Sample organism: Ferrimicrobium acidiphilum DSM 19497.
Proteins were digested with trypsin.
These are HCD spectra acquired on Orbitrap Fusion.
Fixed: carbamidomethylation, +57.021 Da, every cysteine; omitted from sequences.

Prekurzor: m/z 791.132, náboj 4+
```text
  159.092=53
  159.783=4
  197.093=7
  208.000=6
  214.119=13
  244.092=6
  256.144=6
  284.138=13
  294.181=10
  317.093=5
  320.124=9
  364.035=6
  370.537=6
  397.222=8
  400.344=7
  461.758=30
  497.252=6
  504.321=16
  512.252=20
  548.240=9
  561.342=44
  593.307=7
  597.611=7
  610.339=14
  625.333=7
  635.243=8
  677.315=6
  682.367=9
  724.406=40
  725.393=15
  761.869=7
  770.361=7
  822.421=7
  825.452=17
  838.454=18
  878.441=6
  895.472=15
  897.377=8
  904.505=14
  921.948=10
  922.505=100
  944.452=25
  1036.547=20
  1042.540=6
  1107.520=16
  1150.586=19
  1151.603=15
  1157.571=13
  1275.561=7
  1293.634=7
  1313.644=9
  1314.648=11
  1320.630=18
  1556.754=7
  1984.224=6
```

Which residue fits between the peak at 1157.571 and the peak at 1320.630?
The match is tyrosine (Y): gap 163.059, residue mass 163.063.

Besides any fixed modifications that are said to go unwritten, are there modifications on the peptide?
None.

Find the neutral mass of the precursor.
Subtract 1.00728 from the m/z and multiply the result by 4: 3160.499 Da.

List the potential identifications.
VNPWIDLGFDYWVENYNNPTYGPLFK - 99%

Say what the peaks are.
y2 at 294.181, y4 at 504.321, y5 at 561.342, y6 at 724.406, y7 at 825.452, y8 at 922.505, y8++ at 461.758, y9 at 1036.547, y10 at 1150.586, y11 at 1313.644, y13 at 1556.754, b2 at 214.119, b4 at 497.252, b5 at 610.339, b7 at 838.454, b8 at 895.472, b9 at 1042.540, b10 at 1157.571, b11 at 1320.630, y8-H2O at 904.505, y13-NH3++ at 770.361, b2-NH3 at 197.093, b5-NH3 at 593.307, b8-NH3 at 878.441, EN internal at 244.092, PW-CO internal at 256.144, PW internal at 284.138, GFD internal at 320.124, PWI internal at 397.222, PWID internal at 512.252, PWIDL internal at 625.333, imm. W at 159.092, y11 isotope at 1314.648

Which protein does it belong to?
Periplasmic oligopeptide-binding protein (oppA, A0A0D8FXN5), residues 342 to 367.

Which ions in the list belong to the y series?
y2, y4, y5, y6, y7, y8, y9, y10, y11 and y13.

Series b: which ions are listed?
b2, b4, b5, b7, b8, b9, b10 and b11.

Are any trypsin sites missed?
None were missed.